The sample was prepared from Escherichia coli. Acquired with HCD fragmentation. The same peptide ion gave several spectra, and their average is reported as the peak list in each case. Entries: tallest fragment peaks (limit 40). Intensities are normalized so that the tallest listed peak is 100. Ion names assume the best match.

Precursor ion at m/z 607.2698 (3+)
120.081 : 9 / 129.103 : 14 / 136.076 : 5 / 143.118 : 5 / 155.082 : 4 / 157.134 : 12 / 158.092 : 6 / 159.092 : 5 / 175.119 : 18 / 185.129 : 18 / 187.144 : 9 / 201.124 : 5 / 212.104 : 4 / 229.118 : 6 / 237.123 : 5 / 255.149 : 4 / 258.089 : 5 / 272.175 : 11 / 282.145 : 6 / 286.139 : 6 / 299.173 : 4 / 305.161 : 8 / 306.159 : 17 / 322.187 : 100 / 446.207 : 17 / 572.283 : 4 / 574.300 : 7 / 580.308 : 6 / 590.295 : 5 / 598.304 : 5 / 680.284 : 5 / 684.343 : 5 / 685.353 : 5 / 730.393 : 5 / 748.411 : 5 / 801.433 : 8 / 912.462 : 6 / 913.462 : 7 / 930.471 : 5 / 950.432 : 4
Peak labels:
y1-NH3 158.092
y1 175.119
b3-NH3 282.145
b3 299.173
y2 306.159
b6-H2O 580.308
y5 680.284
Shortlist: {"QAVALDPNDTDQMDMR": "90%"}
Modified residues: none | Elemental formula: C72H118N22O29S2 | Theoretical neutral mass: 1818.7876 Da | Cleavages seen: 4 of 15 | Protein match: Lipopolysaccharide export system permease protein LptF (lptF, P0AF98) | Position in protein: 237-252 | Taxon: Escherichia coli | Residues the ladder does not order: Q1-V3, A4-D11, Q12-D14